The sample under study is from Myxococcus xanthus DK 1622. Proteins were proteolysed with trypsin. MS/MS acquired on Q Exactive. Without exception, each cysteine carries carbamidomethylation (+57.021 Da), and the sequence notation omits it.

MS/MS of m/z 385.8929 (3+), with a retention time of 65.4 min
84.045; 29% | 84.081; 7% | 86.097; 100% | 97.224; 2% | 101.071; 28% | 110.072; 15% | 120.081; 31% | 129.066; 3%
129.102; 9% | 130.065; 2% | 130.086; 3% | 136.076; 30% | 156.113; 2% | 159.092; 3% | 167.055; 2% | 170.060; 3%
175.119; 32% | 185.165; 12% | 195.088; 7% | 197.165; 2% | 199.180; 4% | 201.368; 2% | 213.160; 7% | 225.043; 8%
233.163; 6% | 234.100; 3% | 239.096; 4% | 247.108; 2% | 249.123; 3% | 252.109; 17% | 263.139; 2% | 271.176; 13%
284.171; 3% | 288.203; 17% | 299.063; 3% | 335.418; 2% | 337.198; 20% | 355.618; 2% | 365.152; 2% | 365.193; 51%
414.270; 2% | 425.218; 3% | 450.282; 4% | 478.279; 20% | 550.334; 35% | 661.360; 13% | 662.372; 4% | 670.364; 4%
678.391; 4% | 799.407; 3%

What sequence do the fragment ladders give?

Precursor m/z 385.8929 at 3+ works out to 1154.657 Da neutral mass.

We read the y series from the C-terminus, starting from water plus a proton (19.018):
y1 175.119: +156.101 = R
y2 288.203: +113.084 = L/I
y4 550.334: +262.131 = a gap that fits V + Y (order open)
y5 678.391: +128.057 = Q
Delta mass, final y ion to intact peptide (MH+): 477.27 = unidentified residues

Start at 1.007 (a proton) and follow the b series from the N-terminus:
b2 195.088: +194.081 = a gap that fits G + H (order open)
b3 252.109: +57.021 = G
b4 365.193: +113.084 = L/I
b5 478.279: +113.086 = L/I

The steps fix <194.081>GLLQ<262.131>LR, where a mass stands for residues that they leave open. I and L are not distinguished.

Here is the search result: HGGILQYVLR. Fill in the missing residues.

The gap of 194.081 is HG, calculated 194.080.
The gap of 262.131 is YV, calculated 262.132.
The peptide's calculated mass is 1154.656 Da.

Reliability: very strong, 99%
Fragment assignments: 86.097 immonium L/I, 365.193 b(4), 550.334 y(4), 175.119 y(1), 136.076 immonium Y, 84.045 immonium Q-NH3, 101.071 immonium Q, 337.198 a(4), 478.279 b(5), 288.203 y(2), 252.109 b(3), 110.072 immonium H, 661.360 y(5)-NH3, 271.176 y(2)-NH3, 185.165 int VL-CO, 195.088 b(2), 213.160 int VL, 450.282 a(5), 678.391 y(5), 234.100 b(3)-H2O, 263.139 int YV